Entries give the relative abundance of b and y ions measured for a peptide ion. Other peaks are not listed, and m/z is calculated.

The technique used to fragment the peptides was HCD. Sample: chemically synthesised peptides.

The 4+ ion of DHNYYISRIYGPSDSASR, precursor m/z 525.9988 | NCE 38
175.119	999	y1+
253.093	947	b2+
262.151	422	y2+
333.188	466	y3+
367.136	478	b3+
420.220	821	y4+
525.244	623	b8++
530.199	333	b4+
535.247	474	y5+
581.786	201	b9++
622.279	405	y6+
691.828	274	b11++
693.263	85	b5+
704.863	118	y13++

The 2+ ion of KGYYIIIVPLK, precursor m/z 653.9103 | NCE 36
147.113	385	y1+
186.124	56	b2+
260.197	199	y2+
349.187	104	b3+
357.250	999	y3+
369.713	6	b6++
426.255	12	b7++
456.318	161	y4+
512.250	102	b4+
569.402	39	y5+
625.334	244	b5+
682.486	84	y6+
738.419	430	b6+
795.570	67	y7+
851.503	366	b7+
950.571	262	b8+
958.634	43	y8+
1047.624	11	b9+
1121.697	19	y9+
1160.708	6	b10+
1178.718	43	y10+

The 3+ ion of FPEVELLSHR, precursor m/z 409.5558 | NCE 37
156.593	64	y2++
175.119	551	y1+
200.109	91	y3++
245.128	81	b2+
256.651	33	y4++
312.178	192	y2+
313.193	31	y5++
374.171	119	b3+
377.714	9	y6++
399.210	999	y3+
473.239	49	b4+
512.294	449	y4+
540.296	75	y9++
602.282	59	b5+
625.378	267	y5+
715.366	4	b6+
754.421	255	y6+
853.489	159	y7+
982.532	104	y8+

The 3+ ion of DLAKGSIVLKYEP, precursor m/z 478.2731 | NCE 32
116.071	999	y1+
229.118	110	b2+
243.140	37	b5++
300.155	36	b3+
392.732	17	b8++
408.177	23	y3+
428.250	34	b4+
485.272	25	b5+
536.271	77	y4+
572.304	136	b6+
594.853	29	b11++
602.850	37	y11++
649.356	125	y5+
659.374	31	b12++
685.388	116	b7+
748.424	35	y6+
784.456	35	b8+
897.540	22	b9+

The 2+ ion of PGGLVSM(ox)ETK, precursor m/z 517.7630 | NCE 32
147.113	184	y1+
155.081	495	b2+
212.103	553	b3+
248.160	334	y2+
325.187	593	b4+
377.203	70	y3+
424.255	251	b5+
511.287	34	b6+
524.238	90	y4+
611.271	573	y5+
658.323	22	b7+
710.339	583	y6+
787.365	87	b8+
823.423	71	y7+
880.444	378	y8+
888.413	31	b9+
937.466	999	y9+